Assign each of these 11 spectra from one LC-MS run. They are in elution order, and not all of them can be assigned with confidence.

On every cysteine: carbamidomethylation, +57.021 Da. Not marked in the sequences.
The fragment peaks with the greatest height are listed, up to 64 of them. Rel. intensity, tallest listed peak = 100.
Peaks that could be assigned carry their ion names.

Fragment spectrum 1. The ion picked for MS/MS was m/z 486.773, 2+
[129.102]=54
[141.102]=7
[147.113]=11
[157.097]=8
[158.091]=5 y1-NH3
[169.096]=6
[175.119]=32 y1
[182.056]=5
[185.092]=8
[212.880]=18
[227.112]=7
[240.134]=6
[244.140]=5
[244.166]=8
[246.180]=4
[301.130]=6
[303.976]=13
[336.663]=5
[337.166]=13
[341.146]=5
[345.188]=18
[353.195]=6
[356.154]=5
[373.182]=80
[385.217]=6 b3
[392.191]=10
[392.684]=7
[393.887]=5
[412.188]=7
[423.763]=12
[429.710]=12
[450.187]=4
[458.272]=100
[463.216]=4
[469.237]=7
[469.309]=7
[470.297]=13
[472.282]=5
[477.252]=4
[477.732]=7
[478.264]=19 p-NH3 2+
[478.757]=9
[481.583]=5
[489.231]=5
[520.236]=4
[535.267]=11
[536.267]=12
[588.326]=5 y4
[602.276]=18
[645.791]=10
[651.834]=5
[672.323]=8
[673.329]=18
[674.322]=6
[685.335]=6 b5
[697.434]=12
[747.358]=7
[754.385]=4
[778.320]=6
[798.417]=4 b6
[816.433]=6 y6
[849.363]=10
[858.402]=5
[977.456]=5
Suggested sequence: RVEHYIR
Est. probability: 0.85
Theoretical neutral mass: 971.5301 Da
Cleavages seen: 4 of 6
Protein match: Hyaluronidase-2 (HYAL2, Q12891)
Taxon: Homo sapiens

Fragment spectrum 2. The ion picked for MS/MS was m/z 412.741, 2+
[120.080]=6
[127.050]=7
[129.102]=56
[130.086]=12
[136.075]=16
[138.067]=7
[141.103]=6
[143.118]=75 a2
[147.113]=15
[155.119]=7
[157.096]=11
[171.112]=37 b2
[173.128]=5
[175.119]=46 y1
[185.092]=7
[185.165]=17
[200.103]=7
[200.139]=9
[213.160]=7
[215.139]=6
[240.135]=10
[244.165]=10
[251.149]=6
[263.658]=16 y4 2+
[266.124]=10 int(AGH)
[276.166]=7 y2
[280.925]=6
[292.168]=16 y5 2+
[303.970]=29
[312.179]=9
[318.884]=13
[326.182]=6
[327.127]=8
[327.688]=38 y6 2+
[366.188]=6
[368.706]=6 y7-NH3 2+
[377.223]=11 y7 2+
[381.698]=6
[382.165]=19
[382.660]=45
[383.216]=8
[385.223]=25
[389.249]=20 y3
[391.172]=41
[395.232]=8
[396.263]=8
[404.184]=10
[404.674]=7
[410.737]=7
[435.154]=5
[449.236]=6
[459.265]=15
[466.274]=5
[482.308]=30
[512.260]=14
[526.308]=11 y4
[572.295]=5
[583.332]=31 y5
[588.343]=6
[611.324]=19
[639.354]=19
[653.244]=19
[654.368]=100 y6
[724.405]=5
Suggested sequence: AVAGHLTR
Est. probability: 0.99
Theoretical neutral mass: 823.4664 Da
Cleavages seen: 7 of 7
Protein match: N-acetylglucosamine-1-phosphodiester alpha-N-acetylglucosaminidase (NAGPA, Q9UK23)
Taxon: Homo sapiens

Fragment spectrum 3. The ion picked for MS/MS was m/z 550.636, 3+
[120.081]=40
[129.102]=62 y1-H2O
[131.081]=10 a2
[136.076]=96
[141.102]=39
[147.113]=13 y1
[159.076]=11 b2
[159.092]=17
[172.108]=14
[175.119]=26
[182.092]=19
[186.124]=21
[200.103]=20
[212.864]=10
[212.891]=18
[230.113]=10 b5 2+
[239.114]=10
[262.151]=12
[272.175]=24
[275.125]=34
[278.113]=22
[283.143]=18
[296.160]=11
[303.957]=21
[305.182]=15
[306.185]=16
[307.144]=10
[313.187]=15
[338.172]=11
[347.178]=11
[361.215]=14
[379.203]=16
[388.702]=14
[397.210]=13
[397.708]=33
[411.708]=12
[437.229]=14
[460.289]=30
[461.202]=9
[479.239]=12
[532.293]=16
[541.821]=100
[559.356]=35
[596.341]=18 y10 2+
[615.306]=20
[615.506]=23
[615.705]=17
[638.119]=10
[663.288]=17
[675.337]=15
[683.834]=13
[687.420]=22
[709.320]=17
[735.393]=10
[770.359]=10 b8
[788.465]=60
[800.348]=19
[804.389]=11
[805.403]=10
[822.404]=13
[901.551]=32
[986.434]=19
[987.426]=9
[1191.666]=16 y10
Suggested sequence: ASDGKPVDIELHQLK
Est. probability: 0.90
Theoretical neutral mass: 1648.8784 Da
Cleavages seen: 4 of 14
Protein match: Collagen alpha-1(XIX) chain (COL19A1, Q14993)
Taxon: Homo sapiens

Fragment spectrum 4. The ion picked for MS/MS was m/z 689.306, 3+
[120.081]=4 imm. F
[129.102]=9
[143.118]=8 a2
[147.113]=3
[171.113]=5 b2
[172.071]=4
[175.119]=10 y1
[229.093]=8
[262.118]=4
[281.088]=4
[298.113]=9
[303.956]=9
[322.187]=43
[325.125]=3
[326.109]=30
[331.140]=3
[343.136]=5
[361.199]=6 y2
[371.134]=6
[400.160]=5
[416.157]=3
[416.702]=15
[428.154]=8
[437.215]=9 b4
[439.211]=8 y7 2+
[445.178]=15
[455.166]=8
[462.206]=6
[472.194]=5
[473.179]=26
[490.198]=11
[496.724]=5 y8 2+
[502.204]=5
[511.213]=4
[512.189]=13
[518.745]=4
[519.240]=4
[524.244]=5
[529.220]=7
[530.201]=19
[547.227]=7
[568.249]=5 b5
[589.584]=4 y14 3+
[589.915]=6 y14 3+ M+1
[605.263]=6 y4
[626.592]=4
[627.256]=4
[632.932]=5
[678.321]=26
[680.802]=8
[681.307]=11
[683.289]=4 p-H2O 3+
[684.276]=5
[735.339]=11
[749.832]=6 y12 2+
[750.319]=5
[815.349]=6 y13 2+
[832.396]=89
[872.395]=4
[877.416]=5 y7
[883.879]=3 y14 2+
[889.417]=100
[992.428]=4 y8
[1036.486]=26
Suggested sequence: AVEHMFETEDGSKDEWR
Est. probability: 0.90
Theoretical neutral mass: 2064.8847 Da
Cleavages seen: 9 of 16
Protein match: Spindlin-1 (SPIN1, Q9Y657)
Taxon: Homo sapiens

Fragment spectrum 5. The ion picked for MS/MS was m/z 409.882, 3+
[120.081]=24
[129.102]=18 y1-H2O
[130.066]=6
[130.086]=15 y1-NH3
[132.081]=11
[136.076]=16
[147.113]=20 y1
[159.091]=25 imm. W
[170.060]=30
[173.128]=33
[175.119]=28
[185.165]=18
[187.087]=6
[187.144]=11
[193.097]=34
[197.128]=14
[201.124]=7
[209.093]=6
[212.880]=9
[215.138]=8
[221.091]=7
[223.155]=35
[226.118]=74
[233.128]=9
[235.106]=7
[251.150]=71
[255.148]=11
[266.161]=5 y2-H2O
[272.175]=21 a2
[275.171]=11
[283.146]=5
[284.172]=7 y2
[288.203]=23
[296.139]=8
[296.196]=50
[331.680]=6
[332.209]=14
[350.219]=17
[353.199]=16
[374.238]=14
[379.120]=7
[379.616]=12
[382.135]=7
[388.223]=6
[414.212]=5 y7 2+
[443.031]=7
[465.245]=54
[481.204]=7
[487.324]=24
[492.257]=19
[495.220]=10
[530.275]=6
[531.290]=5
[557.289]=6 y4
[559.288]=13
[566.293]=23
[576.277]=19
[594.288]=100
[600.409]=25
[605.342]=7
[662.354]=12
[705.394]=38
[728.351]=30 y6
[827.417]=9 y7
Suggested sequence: WITVGNCLHK
Est. probability: 0.90
Theoretical neutral mass: 1226.6230 Da
Cleavages seen: 5 of 9
Protein match: Transmembrane protein 11, mitochondrial (TMEM11, P17152)
Taxon: Homo sapiens

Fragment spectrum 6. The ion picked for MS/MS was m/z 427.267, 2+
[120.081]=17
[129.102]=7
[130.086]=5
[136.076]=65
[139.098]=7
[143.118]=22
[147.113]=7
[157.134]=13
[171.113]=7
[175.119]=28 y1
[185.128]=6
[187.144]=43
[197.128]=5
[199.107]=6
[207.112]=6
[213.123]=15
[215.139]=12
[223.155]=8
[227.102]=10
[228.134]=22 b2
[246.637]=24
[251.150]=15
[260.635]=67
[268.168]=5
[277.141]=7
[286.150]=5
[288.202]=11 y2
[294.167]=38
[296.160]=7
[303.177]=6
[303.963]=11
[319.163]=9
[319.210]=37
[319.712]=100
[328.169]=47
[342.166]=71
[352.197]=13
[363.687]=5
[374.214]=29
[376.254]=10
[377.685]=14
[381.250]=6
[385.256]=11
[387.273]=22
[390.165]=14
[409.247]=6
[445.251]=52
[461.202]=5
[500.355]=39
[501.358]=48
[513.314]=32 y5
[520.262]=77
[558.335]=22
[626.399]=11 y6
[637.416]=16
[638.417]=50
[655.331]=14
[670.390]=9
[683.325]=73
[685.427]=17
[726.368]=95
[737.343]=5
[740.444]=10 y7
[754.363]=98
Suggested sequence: LNIGPAIR
Est. probability: 0.90
Theoretical neutral mass: 852.5181 Da
Cleavages seen: 5 of 7
Protein match: Protein boule-like (BOLL, Q8N9W6)
Taxon: Homo sapiens

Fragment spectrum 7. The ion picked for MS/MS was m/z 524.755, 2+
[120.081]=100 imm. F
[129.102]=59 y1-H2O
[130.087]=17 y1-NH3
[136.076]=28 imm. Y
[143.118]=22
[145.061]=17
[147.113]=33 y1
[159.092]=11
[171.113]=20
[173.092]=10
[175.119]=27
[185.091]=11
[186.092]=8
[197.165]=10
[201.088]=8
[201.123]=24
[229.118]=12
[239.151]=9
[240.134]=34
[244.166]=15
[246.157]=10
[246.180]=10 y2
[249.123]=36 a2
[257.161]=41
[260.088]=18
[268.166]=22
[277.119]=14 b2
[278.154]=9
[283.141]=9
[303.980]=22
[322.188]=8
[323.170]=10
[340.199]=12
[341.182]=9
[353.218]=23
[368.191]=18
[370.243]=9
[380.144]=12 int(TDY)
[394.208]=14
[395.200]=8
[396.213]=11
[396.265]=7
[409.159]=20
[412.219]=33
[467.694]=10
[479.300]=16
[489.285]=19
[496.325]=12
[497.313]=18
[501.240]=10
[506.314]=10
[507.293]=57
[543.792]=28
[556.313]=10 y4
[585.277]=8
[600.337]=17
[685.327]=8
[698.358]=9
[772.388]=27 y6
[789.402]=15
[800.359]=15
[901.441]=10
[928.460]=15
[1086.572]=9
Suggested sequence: FETDYFVK
Est. probability: 0.99
Theoretical neutral mass: 1047.4913 Da
Cleavages seen: 4 of 7
Protein match: Interleukin-17 receptor D (IL17RD, Q8NFM7)
Taxon: Homo sapiens

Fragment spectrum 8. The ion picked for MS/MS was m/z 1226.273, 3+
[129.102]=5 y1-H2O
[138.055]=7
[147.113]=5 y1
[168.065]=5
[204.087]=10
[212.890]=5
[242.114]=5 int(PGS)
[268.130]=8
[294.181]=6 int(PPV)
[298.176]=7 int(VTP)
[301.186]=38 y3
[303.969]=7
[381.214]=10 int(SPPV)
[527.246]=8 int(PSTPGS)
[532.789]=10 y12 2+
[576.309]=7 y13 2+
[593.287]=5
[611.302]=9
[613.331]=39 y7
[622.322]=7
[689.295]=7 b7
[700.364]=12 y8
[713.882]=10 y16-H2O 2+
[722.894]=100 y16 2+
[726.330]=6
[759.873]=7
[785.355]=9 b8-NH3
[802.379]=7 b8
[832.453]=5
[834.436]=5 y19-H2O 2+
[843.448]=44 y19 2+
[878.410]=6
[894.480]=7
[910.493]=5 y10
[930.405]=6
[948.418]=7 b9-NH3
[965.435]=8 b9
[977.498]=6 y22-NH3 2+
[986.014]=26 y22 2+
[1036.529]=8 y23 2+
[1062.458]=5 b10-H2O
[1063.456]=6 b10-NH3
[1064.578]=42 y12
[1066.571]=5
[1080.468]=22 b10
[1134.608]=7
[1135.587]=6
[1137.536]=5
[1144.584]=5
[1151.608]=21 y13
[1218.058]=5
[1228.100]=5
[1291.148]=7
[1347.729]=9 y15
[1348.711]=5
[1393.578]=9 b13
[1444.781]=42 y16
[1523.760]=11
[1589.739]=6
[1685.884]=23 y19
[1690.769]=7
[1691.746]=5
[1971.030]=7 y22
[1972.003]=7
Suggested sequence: AMVADNSLYDPESP[Oxidation]VTPSTPGSPPVSPGPLSPGGTPGK
Est. probability: 0.55
Not ruled out: AMVADNSLYDP[Oxidation]ESPVTPSTPGSPPVSPGPLSPGGTPGK - 0.35
Localization is not certain.
Protein match: RELT-like protein 1 (RELL1, Q8IUW5)
Taxon: Homo sapiens

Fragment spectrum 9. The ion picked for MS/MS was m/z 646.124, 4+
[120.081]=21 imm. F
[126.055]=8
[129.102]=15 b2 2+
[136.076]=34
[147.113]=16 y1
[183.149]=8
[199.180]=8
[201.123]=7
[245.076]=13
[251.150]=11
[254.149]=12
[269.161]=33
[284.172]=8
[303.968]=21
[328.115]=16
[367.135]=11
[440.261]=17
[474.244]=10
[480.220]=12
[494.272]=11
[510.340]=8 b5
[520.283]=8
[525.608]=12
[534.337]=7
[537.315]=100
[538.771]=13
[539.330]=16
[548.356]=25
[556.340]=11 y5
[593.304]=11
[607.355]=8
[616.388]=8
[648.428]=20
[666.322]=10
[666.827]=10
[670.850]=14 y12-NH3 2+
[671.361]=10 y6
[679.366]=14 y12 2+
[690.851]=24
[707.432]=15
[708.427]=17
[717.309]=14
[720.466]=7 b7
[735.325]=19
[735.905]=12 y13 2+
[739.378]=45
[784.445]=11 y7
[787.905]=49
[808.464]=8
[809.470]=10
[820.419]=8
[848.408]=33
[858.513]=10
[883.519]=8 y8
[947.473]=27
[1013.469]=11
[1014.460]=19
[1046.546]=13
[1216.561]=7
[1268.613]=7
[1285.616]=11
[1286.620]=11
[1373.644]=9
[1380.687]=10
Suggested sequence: KKPGVPLMFIIQNTMVLDKPSPK
Est. probability: 0.90
Theoretical neutral mass: 2580.4536 Da
Cleavages seen: 10 of 22
Protein match: rRNA-processing protein UTP23 homolog (UTP23, Q9BRU9)
Taxon: Homo sapiens
Probably co-isolated: DNHLLGTFDLTGIPPAPR (3+, m/z 645.35): b3 367.135, y4 440.261, b4 480.220, y5 537.315, b5 593.304, y8 808.464, b9 1013.469

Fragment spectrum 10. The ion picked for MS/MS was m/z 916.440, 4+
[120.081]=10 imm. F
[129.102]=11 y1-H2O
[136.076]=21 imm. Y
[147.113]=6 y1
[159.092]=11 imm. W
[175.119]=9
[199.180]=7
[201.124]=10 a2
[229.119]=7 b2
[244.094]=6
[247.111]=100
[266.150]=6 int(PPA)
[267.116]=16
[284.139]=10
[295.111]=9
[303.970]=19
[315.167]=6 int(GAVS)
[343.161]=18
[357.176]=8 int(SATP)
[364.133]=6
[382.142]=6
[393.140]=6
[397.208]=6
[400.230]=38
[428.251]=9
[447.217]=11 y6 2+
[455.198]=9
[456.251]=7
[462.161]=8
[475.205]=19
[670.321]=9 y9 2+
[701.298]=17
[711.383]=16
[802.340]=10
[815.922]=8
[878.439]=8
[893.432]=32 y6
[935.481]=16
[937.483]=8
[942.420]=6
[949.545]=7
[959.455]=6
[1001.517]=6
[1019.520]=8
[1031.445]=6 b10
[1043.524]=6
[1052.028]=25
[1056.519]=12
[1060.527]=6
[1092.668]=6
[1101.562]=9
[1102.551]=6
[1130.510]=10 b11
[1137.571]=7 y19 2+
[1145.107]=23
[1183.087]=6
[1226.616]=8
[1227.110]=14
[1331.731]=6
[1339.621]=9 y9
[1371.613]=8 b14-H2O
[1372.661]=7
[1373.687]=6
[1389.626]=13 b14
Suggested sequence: DLDFSTSHGAVSATPPAPTLVSGDPWYPWYNWK
Est. probability: 0.60

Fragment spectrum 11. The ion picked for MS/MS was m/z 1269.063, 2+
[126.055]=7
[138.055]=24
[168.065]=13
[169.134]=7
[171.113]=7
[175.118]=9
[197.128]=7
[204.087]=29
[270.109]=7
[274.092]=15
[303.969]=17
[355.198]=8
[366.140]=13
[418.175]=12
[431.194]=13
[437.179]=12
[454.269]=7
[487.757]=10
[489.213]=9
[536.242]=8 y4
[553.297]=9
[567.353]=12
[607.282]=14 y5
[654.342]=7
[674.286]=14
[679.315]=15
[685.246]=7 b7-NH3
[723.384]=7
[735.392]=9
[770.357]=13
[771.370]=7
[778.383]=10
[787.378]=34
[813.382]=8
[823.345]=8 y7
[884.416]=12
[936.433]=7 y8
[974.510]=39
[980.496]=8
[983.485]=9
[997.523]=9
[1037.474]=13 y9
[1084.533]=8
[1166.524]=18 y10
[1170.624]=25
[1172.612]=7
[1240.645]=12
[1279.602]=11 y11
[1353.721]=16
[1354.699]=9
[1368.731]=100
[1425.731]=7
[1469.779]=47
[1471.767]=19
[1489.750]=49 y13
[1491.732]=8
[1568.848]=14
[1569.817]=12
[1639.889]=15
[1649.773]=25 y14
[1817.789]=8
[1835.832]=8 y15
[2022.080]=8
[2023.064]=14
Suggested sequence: NTGDADQWCPLLETLTDAEMEK
Est. probability: 0.90
Theoretical neutral mass: 2536.1098 Da
Cleavages seen: 10 of 21
Protein match: SWI/SNF-related matrix-associated actin-dependent regulator of chromatin subfamily B member 1 (SMARCB1, Q12824)
Taxon: Homo sapiens
Probably co-isolated: AM[Oxidation]QAAGQIPATALLPTMTPDGLAVTPTPVPVVGSQMTR (3+, m/z 1269.00): y1 175.118, b4 418.175, b5 489.213, y6 679.315, y7 778.383, b8 787.378, y9 974.510, y11 1170.624, b14 1353.721, y13 1368.731, y14 1469.779, y15 1568.848, y16 1639.889

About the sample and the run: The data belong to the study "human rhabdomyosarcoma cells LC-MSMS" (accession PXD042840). Biological source: Homo sapiens. Conditions of this sample: run type: blank. Protease: trypsin. Precursors were fragmented using HCD; instrument: Q Exactive HF.